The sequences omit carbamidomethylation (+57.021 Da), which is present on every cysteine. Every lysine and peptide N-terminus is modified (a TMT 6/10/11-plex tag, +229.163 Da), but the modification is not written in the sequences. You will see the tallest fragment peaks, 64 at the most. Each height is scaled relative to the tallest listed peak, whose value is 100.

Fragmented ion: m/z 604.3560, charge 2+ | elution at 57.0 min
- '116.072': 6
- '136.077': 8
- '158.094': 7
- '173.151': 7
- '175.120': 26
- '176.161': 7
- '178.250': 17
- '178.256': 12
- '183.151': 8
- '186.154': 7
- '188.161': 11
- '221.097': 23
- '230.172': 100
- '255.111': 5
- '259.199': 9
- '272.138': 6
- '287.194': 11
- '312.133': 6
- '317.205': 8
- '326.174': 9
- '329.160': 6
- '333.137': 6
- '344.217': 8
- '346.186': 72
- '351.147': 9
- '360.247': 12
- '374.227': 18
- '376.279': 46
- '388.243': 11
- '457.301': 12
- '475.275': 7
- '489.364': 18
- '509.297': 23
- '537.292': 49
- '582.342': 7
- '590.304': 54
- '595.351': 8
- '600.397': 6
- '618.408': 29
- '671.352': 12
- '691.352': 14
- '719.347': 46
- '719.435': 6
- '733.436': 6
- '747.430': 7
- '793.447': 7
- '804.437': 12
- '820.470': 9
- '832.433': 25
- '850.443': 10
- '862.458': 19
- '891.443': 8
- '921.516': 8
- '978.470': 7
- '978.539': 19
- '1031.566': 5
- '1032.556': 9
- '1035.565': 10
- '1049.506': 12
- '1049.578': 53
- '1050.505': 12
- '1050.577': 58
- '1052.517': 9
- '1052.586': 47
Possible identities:
1. GTSDQ[+0.9840]IK: confident
PTMs: deamidation on Q5; Calculated monoisotopic mass: 1206.6862 Da; Precursor error: +9.3 ppm; Bond coverage: 6 of 6; From protein: Putative cell wall binding repeat 2-containing protein (Dhaf_4483, B8FWI6); Position in protein: 1039-1045; Protein's organism: Desulfitobacterium hafniense; Precursor neutral mass: 1206.697 Da
What each peak is: intact tag 230.172, a1 259.199, b1 287.194, a2 360.247, y1 376.279, b2 388.243, b3 475.275, y2 489.364, b4 590.304, p-H2O++ 595.351, y3-H2O 600.397, y3 618.408, a5 691.352, b5 719.347, y4 733.436, a6 804.437, y5 820.470, b6 832.433, y6 921.516

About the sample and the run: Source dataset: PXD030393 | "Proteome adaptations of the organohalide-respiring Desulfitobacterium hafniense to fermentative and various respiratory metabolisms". The sample material stems from Desulfitobacterium hafniense DCB-2. Sample details: strain: DCB-2; material: cells; extract: OFF-Gel peptide fraction; fraction: 06. The digesting enzyme was trypsin. Acquisition: HCD on Orbitrap Fusion Lumos.